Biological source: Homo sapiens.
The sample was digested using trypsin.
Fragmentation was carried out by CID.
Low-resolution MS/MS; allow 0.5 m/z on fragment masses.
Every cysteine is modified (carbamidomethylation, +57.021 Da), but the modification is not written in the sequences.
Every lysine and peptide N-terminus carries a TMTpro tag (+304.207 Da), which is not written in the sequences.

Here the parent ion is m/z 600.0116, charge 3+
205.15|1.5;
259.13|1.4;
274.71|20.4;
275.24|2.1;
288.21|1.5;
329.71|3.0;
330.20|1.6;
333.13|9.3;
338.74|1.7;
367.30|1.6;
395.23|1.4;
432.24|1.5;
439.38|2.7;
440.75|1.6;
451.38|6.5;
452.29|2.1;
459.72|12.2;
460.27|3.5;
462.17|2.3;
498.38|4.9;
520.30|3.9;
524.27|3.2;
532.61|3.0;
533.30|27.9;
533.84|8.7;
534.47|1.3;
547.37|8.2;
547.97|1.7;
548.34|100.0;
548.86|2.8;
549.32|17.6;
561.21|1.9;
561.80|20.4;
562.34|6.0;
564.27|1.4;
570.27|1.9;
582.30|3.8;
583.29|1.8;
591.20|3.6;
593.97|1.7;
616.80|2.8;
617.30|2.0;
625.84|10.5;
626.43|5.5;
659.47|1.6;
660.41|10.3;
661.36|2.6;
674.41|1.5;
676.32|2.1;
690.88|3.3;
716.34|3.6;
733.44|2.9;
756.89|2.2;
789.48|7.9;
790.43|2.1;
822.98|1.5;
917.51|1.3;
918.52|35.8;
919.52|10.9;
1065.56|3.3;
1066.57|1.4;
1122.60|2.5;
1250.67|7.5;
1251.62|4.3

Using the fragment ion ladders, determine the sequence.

The precursor has m/z 600.0116 and charge 3+, which gives a neutral mass of 1797.013 Da.

Take water plus a proton (19.018) as the start and read the y series from the C-terminus:
y1 451.38: +432.36 = K(+304.21)
y2 548.34: +96.96 = P
y3 676.32: +127.98 = Q
y4 733.44: +57.12 = G
From the last y ion to the whole peptide (MH+): 1064.58 = unidentified residues

Stepping through the b ions from the N-terminus, beginning from a proton (1.007):
b2 547.37: +546.36 = maybe E + L/I, or N + Q, after taking off the terminal +304.21; order not shown
b3 660.41: +113.04 = L/I
b4 789.48: +129.07 = E
b5 918.52: +129.04 = E
b6 1065.56: +147.04 = F
b7 1122.60: +57.04 = G
b8 1250.67: +128.07 = Q
Subtracting water and the last b ion from MH+: 529.34 = maybe K(+304.21) + P; order not shown

Reading, N- to C-terminus: [gap 546.36]LEEFGQPK (unresolved stretches are given as masses). L = Leu or Ile.

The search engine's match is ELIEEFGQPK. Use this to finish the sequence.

The gap of 546.36 is [TMTpro]-EL, calculated 546.334.
Peptide mass: 1797.017 Da (calculated).

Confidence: confident, 99%
Fragment matches: y1 = 451.38, y2 = 548.34, y2(2+) = 274.71, y3 = 676.32, y4 = 733.44, b2 = 547.37, b3 = 660.41, b4 = 789.48, b5 = 918.52, b5(2+) = 459.72, b6 = 1065.56, b6(2+) = 533.30, b7 = 1122.60, b7(2+) = 561.80, b8 = 1250.67, b8(2+) = 625.84, y4-17 = 716.34, b6-18(2+) = 524.27, b8-18(2+) = 616.80, y1 iso1 = 452.29, b3 iso1 = 661.36, b4 iso1 = 790.43, b5 iso1 = 919.52, b6 iso1 = 1066.57